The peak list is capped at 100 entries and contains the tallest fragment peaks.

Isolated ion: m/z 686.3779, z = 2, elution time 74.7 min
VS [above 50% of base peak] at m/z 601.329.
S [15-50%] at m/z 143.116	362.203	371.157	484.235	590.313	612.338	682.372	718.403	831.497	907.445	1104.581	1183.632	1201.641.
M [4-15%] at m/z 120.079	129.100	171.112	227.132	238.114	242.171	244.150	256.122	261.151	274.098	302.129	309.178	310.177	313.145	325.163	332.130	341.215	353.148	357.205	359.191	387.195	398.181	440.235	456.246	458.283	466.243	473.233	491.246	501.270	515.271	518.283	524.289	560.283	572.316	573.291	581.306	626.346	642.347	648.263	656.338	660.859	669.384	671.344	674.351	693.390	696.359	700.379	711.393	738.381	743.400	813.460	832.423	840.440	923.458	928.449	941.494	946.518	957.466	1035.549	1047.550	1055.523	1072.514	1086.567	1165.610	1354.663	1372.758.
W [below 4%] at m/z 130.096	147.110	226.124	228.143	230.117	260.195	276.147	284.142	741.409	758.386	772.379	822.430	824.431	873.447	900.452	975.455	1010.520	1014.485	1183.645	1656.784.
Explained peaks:
- y(2) +NK, 261.151
- y(3) +T, 362.203
- y(4) +E, 491.246
- y(5) +V, 590.313
- y(6) +K, 718.403
- y(7) +I, 831.497
- y(8) +D, 946.518
- y(9) +T, 1047.550
- y(9)^2, 524.289
- y(10) +G, 1104.581
- y(11) +P, 1201.641
- y(11)^2, 601.329
- b(2) +GI, 171.112
- y(4)-18, 473.233
- y(5)-17, 573.291
- y(10)-18, 1086.567
- y(11)-18, 1183.632
- a(2), 143.116
- int(PGTD), 371.157
- int(PGTDI), 484.235
- int(PGTDIK), 612.338
Ranked matches: {"GIPGTDIKVETNK": "secure"}
Calculated mass: 1370.7405 Da
Precursor error: +0.5 ppm
Explained intensity: 46%

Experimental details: Sample conditions: organism: marine sediment microbial community; material: marine sediment proteome. Enzymatic digestion was performed using trypsin. Instrument = TripleTOF 5600.